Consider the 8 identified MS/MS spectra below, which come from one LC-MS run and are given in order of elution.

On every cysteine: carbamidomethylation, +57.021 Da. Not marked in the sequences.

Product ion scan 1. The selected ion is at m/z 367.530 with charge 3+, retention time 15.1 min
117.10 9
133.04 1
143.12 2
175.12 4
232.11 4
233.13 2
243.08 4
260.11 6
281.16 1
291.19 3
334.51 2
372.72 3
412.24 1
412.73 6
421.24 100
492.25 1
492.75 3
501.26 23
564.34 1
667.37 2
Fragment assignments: 133.04 [C(cam) immonium], 175.12 [y1], 232.11 [a2], 260.11 [b2], 281.16 [y6(3+)], 291.19 [y4(2+)], 334.51 [y7(3+)], 372.72 [y5(2+)], 412.73 [y6-17(2+)], 421.24 [y6(2+)], 492.75 [y7-17(2+)], 501.26 [y7(2+)], 564.34 [y4-17], 667.37 [int. PYHIR]
Candidate sequences: {"VCPYHIRR": "99%"}
Formula: C48H77N17O11S
Cleavages seen: 5 of 7
Order not fixed by the main ion series: H5-R7

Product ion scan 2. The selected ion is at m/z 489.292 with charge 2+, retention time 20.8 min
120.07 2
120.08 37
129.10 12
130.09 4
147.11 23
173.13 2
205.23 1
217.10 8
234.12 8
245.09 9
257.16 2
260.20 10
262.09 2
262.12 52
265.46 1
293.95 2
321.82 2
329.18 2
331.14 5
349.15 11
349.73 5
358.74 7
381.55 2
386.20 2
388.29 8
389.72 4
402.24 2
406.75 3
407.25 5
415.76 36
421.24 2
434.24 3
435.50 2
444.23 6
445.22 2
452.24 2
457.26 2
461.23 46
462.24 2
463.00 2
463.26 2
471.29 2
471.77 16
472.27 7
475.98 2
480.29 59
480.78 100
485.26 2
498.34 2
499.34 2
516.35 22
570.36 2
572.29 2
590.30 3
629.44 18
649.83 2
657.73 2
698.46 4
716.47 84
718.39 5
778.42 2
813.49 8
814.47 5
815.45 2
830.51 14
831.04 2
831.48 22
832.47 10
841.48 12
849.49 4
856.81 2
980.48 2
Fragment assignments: 120.08 [F immonium], 129.10 [y1-18], 130.09 [y1-17], 147.11 [y1], 234.12 [a2], 245.09 [b2-17], 257.16 [int. QK], 260.20 [y2], 262.12 [b2], 329.18 [int. SIQ], 331.14 [b3-18], 349.15 [b3], 349.73 [y6-18(2+)], 358.74 [y6(2+)], 388.29 [y3], 406.75 [y7-18(2+)], 407.25 [y7-17(2+)], 415.76 [y7(2+)], 444.23 [b4-18], 462.24 [b4], 480.29 [precursor-18(2+)], 480.78 [precursor-17(2+)], 516.35 [y4], 590.30 [b5], 629.44 [y5], 698.46 [y6-18], 716.47 [y6], 718.39 [b6], 813.49 [y7-17], 830.51 [y7], 831.48 [b7]
Candidate sequences: {"FNSIQKLK": "99%"}
Formula: C45H76N12O12
Cleavages seen: 7 of 7
Order not fixed by the main ion series: none

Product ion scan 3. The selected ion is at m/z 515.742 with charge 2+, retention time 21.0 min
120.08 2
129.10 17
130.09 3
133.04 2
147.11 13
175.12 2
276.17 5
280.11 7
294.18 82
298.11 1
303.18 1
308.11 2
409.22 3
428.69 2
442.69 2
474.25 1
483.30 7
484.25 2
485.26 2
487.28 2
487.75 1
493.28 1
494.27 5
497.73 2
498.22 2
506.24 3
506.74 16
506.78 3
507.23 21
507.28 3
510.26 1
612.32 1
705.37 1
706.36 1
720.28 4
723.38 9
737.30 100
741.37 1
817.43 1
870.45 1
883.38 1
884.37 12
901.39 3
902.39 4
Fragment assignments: 120.08 [F immonium], 129.10 [y1-18], 130.09 [y1-17], 133.04 [a1], 147.11 [y1], 276.17 [y2-18], 280.11 [a2], 294.18 [y2], 308.11 [b2], 442.69 [b7(2+)], 506.74 [precursor-18(2+)], 507.23 [precursor-17(2+)], 510.26 [y4], 705.37 [y6-18], 720.28 [b6-17], 723.38 [y6], 737.30 [b6], 870.45 [y7], 884.37 [b7]
Candidate sequences: {"CFGRTDFK": "98%"}
Formula: C45H67N13O13S
Cleavages seen: 5 of 7
Order not fixed by the main ion series: G3-R4, T5-D6

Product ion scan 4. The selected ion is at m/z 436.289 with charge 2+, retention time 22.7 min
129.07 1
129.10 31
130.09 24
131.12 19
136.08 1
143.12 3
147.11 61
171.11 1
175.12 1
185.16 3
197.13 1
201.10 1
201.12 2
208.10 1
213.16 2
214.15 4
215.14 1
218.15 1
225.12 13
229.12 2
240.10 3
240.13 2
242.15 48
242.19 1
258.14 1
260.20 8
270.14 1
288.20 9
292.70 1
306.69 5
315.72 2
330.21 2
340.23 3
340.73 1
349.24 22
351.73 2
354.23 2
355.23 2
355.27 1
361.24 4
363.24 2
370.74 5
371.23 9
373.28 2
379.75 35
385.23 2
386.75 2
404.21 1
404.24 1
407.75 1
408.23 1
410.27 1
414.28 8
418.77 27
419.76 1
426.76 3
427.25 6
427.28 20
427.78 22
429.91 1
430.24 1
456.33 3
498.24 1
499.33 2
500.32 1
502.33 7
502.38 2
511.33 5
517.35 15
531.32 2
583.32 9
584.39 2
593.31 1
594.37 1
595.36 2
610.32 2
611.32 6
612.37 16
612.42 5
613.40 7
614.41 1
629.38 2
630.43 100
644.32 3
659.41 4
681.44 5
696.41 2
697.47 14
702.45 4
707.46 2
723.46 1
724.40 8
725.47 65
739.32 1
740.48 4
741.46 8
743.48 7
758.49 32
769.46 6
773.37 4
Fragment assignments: 129.10 [y1-18], 130.09 [y1-17], 147.11 [y1], 197.13 [int. TI-18], 214.15 [a2], 215.14 [int. TI], 225.12 [b2-17], 242.15 [b2], 242.19 [y2-18], 260.20 [y2], 306.69 [b5(2+)], 315.72 [y5(2+)], 354.23 [b6-18(2+)], 355.23 [b3], 361.24 [y3], 363.24 [b6(2+)], 370.74 [y6-18(2+)], 371.23 [y6-17(2+)], 379.75 [y6(2+)], 427.28 [precursor-18(2+)], 427.78 [precursor-17(2+)], 499.33 [y4-18], 500.32 [y4-17], 511.33 [b4], 517.35 [y4], 594.37 [b5-18], 595.36 [b5-17], 612.42 [y5-18], 613.40 [y5-17], 630.43 [y5], 697.47 [a6], 707.46 [b6-18], 725.47 [b6], 740.48 [y6-18], 741.46 [y6-17], 758.49 [y6]
Candidate sequences: {"LQIRTIK": "99%"}
Formula: C39H74N12O10
Cleavages seen: 6 of 6
Order not fixed by the main ion series: none

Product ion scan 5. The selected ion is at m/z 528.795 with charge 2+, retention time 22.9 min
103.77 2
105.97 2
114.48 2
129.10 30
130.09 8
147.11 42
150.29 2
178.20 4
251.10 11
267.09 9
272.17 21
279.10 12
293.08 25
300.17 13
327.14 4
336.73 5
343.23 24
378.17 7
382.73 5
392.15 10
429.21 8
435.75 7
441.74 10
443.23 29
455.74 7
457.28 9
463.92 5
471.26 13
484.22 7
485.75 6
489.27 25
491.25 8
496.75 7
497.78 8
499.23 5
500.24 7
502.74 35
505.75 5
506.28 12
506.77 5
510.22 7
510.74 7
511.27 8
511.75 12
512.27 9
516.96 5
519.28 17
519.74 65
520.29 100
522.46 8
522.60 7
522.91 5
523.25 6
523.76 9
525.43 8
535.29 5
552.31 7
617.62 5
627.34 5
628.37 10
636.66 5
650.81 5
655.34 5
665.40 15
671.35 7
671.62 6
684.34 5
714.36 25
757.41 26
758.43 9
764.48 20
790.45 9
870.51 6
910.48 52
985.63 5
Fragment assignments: 129.10 [y1-18], 130.09 [y1-17], 147.11 [y1], 272.17 [a2], 300.17 [b2], 343.23 [y3], 429.21 [b3], 435.75 [y7(2+)], 455.74 [b7(2+)], 520.29 [precursor-17(2+)], 628.37 [y5], 714.36 [b5], 757.41 [y6], 870.51 [y7], 910.48 [b7]
Candidate sequences: {"WLEREPVK": "90%"}
Formula: C49H77N13O13
Cleavages seen: 5 of 7
Order not fixed by the main ion series: R4-E5, P6-V7

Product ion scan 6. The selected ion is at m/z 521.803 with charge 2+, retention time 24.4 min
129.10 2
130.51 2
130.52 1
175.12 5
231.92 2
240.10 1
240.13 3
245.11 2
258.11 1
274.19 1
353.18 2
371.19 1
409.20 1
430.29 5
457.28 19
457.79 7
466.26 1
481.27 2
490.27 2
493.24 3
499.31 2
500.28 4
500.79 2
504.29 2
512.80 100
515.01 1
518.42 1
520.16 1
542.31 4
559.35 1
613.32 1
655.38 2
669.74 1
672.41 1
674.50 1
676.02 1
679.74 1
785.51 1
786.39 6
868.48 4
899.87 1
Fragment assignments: 175.12 [y1], 240.10 [b2-18], 258.11 [b2], 274.19 [y2], 353.18 [b3-18], 371.19 [b3], 430.29 [y3], 457.28 [y7(2+)], 466.26 [b4-18], 512.80 [precursor-18(2+)], 542.31 [y4-17], 613.32 [b5], 655.38 [y5-17], 672.41 [y5], 785.51 [y6], 868.48 [b7]
Candidate sequences: {"EQLLERVR": "98%"}
Formula: C44H79N15O14
Cleavages seen: 6 of 7
Order not fixed by the main ion series: L4-E5

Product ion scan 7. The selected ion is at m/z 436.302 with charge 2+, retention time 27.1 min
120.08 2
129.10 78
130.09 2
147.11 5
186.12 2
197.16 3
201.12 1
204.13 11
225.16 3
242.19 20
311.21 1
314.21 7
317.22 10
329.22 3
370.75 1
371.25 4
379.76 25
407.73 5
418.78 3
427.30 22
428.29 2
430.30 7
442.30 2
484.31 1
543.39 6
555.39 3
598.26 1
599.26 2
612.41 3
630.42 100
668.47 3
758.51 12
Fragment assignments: 129.10 [y1-18], 130.09 [y1-17], 147.11 [y1], 186.12 [y2-18], 201.12 [int. SI], 204.13 [y2], 225.16 [b2-17], 242.19 [b2], 311.21 [b3-18], 314.21 [int. SII], 317.22 [y3], 329.22 [b3], 370.75 [y7-18(2+)], 371.25 [y7-17(2+)], 379.76 [y7(2+)], 427.30 [precursor-18(2+)], 430.30 [y4], 442.30 [b4], 543.39 [y5], 555.39 [b5], 612.41 [y6-18], 630.42 [y6], 668.47 [b6], 758.51 [y7]
Candidate sequences: {"LKSIIIGK": "99%"}
Formula: C41H78N10O10
Cleavages seen: 7 of 7
Order not fixed by the main ion series: none

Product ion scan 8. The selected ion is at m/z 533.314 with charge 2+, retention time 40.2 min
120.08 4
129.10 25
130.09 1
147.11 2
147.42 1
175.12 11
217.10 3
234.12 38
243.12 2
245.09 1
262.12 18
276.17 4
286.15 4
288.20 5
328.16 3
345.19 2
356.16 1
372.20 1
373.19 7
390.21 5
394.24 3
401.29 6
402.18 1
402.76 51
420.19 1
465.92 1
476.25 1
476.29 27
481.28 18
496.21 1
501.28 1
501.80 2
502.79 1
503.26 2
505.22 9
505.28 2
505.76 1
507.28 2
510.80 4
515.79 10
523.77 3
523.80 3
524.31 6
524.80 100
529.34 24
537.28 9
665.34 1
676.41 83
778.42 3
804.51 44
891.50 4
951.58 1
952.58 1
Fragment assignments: 120.08 [F immonium], 175.12 [y1], 234.12 [a2], 245.09 [b2-17], 262.12 [b2], 276.17 [int. FK], 288.20 [y2], 372.20 [b3-18], 373.19 [b3-17], 390.21 [b3], 394.24 [y6-17(2+)], 401.29 [y3], 402.76 [y6(2+)], 476.29 [y7(2+)], 524.31 [precursor-18(2+)], 524.80 [precursor-17(2+)], 529.34 [y4], 537.28 [b4], 665.34 [b5], 676.41 [y5], 778.42 [b6], 804.51 [y6], 891.50 [b7], 951.58 [y7], 952.58 [y7 M+1]
Candidate sequences: {"NFKFQLLR": "99%"}
Formula: C51H80N14O11
Cleavages seen: 7 of 7
Order not fixed by the main ion series: none

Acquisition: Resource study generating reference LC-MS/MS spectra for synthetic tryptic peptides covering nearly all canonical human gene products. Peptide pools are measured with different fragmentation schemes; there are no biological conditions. For these spectra the fragmentation method was HCD. Material: synthetic peptides.